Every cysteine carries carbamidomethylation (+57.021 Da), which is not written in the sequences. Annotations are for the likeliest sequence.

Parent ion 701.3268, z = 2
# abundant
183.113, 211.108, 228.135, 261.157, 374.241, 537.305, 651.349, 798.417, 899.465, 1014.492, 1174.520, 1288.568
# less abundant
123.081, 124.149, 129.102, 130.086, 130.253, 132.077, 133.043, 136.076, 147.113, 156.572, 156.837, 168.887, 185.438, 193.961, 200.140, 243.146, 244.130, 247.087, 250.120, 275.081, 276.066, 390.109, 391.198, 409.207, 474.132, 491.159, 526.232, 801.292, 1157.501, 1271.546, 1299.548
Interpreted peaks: 147.11 = y1 +K; 261.16 = y2 +N; 374.24 = y3 +I; 537.31 = y4 +Y; 651.35 = y5 +N; 798.42 = y6 +F; 899.47 = y7 +T; 1014.49 = y8 +D; 1174.52 = y9 +C; 1288.57 = y10 +N; 228.14 = b2 +IN; 129.10 = y1-H2O; 130.09 = y1-NH3; 243.15 = y2-H2O; 244.13 = y2-NH3; 391.20 = y6-NH3++; 1157.50 = y9-NH3; 1271.55 = y10-NH3; 211.11 = b2-NH3; 200.14 = a2; 247.09 = int NC-CO; 275.08 = int NC; 276.07 = int CD; 390.11 = int NCD; 491.16 = int NCDT; 526.23 = int TFNY; 133.04 = imm. C(cam); 136.08 = imm. Y
Assignment: INCDTFNYINK (confidence 99%)
Mods: only the fixed ones
Formula: C61H92N16O20S
Monoisotopic mass: 1400.6395 Da
Intensity explained: 82%
Bond coverage: 10 of 10
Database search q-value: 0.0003
Source protein: ATP-dependent 6-phosphofructokinase, putative (PBANKA_0919900, A0A509AK36)
Protein's organism: Plasmodium berghei
Precursor neutral mass: 1400.639 Da

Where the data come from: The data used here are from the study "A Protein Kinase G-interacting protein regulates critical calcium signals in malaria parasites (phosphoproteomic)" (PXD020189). The sample was taken from Plasmodium berghei ANKA. Proteins separated by SDS-PAGE, 180-220 kDa band excised, in-gel trypsin digestion, TiO2 then Fe-NTA phosphopeptide enrichment; nanoLC C18 90 min gradient, Orbitrap Fusion Lumos DDA with HCD. Sample conditions: strain: ANKA. The enzyme used for digestion was trypsin. Spectra from Orbitrap Fusion Lumos.